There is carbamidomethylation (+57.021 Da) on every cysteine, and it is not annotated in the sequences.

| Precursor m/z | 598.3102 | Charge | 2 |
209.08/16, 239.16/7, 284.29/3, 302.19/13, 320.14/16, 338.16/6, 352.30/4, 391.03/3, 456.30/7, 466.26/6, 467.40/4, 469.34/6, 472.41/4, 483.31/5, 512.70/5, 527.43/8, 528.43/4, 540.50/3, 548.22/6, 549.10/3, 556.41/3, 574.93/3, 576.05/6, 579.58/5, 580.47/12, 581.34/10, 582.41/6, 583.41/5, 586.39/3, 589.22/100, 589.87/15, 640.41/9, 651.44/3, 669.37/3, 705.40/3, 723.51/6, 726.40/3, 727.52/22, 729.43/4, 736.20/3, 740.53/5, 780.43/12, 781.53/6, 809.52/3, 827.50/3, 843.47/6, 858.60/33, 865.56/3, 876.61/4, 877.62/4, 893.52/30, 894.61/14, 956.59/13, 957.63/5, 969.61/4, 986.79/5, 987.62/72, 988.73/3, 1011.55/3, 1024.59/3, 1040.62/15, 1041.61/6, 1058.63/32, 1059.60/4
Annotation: y4 456.30, y5 +A 527.43, y6 +L 640.41, y7 +S 727.52, y8 +M 858.60, y9 +E 987.62, y10 +A 1058.63, b2 +HA 209.08, b3 +E 338.16, b4 +M 469.34, b5 +S 556.41, b6 +L 669.37, b7 +A 740.53, b8 +S 827.50, b10 +LA 1011.55, y3-NH3 352.30, y9-H2O 969.61, y10-H2O 1040.62, b3-H2O 320.14, b6-H2O 651.44, b8-H2O 809.52, precursor-H2O++ 589.22, y9 13C 988.73, y10 13C 1059.60
Interpretation: HAEMSLASLAR[Label:13C(6)15N(4)]
Probability: 0.99
PTMs: a heavy SILAC label on R11 | Molecular formula: C43[13C]6H84N12[15N]4O16S | Monoisotopic mass: 1194.6055 Da | Matched intensity: 59% | Backbone bonds with an ion: 9 of 10 | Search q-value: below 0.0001 | Species: Staphylococcus aureus

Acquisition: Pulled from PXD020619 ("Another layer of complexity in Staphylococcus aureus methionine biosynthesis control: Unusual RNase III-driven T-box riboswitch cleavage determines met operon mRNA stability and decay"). Material from Staphylococcus aureus subsp. aureus str. Newman was analysed. Enzyme: trypsin. Fragmentation was carried out by CID. Fragment tolerance: 0.5 m/z.